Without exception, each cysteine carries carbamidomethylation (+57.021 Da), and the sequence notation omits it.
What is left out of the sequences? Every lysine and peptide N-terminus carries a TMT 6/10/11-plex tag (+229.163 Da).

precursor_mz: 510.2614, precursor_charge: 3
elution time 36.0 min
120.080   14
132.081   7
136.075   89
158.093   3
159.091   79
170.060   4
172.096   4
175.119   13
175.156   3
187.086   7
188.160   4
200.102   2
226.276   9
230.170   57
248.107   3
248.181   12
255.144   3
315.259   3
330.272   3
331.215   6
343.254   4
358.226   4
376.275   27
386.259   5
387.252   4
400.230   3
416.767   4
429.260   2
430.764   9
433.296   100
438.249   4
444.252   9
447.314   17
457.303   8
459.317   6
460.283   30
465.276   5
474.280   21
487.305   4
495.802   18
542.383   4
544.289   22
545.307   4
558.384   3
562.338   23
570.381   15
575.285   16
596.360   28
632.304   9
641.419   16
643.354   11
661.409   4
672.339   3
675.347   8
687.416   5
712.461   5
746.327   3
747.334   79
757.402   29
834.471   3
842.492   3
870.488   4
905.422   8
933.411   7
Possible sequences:
- TEDGDWYGK	almost certain, 99%
Chemical formula: C63[13C]8H103N13[15N]2O22 | Calculated monoisotopic mass: 1527.7611 Da | Error: +0.8 ppm | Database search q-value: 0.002 | Stretches of unproven order: E2-D3
Peak identities: 376.275 y_1, 433.296 y_2, 596.360 y_3, 331.215 b_1, 575.285 b_3, 632.304 b_4, 747.334 b_5, 933.411 b_6, 905.422 a_6, 136.075 immonium Y, 159.091 immonium W, 230.170 cleaved tag

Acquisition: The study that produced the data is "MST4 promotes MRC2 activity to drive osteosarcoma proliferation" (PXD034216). The analysed material came from Homo sapiens. Sample conditions: strain: SaOS-2; material: osteosarcoma cells; tmt mix: MST4 overexpression and empty vector control, three replicates each. Enzyme used for proteolysis: trypsin. These are HCD spectra acquired on Orbitrap Fusion.